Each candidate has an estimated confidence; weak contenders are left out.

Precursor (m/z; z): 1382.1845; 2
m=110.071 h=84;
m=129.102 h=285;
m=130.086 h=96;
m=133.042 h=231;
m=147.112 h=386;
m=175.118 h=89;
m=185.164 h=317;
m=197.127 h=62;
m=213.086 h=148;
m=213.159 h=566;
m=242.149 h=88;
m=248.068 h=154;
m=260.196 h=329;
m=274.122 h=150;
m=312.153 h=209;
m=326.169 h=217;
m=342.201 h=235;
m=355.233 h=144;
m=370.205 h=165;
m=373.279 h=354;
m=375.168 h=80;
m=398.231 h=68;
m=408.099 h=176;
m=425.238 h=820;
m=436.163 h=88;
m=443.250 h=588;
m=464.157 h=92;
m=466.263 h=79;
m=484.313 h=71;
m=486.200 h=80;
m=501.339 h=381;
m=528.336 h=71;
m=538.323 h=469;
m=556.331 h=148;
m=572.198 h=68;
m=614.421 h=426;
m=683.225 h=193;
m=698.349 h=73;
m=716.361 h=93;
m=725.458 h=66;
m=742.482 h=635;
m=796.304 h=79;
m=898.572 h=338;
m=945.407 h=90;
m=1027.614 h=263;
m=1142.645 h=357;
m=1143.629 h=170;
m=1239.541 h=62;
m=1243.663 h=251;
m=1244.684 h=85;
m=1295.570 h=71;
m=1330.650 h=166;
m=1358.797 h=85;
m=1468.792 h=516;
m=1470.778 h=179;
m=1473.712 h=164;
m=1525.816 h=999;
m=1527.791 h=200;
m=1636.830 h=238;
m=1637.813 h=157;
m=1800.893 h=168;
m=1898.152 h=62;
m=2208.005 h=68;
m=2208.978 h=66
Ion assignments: 147.11 -> y1, 260.20 -> y2, 373.28 -> y3, 501.34 -> y4, 614.42 -> y5, 742.48 -> y6, 898.57 -> y8, 1027.61 -> y9, 1142.65 -> y10, 1468.79 -> y13, 1525.82 -> y14, 213.16 -> b2, 342.20 -> b3, 443.25 -> b4, 556.33 -> b5, 716.36 -> b6, 1295.57 -> b11, 129.10 -> y1-H2O, 130.09 -> y1-NH3, 484.31 -> y4-NH3, 725.46 -> y6-NH3, 425.24 -> b4-H2O, 538.32 -> b5-H2O, 698.35 -> b6-H2O, 945.41 -> b8-H2O, 185.16 -> a2, 528.34 -> a5, 242.15 -> QL internal, 248.07 -> C[Carbamidomethyl]S internal, 274.12 -> IC[Carbamidomethyl] internal, 355.23 -> LQI internal, 370.21 -> QLQ internal, 375.17 -> TIC[Carbamidomethyl] internal, 408.10 -> C[Carbamidomethyl]SC[Carbamidomethyl] internal, 436.16 -> C[Carbamidomethyl]FQ internal, 133.04 -> imm. C(cam)
Hits: {"IVETIC[Carbamidomethyl]SC[Carbamidomethyl]FQGPQTDEGVQLQIIK": "99%"}
Modified residues: carbamidomethylation on C6 and carbamidomethylation on C8
Chemical formula: C119H195N31O40S2
Precursor mass error: -2.7 ppm
Cleavages seen: 16 of 23
Protein match: Brefeldin A-inhibited guanine nucleotide-exchange protein 2 (ARFGEF2, Q9Y6D5)
Order taken from the database: I1-V2, S7-Q10, P12-T14, G17-V18

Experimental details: This sample is of Homo sapiens origin. Sample details: run type: fraction series; strain: HCCLM3; material: cells; health: hepatocellular carcinoma; method: Q Exactive, data-dependent LC-MS/MS. The technique used to fragment the peptides was HCD.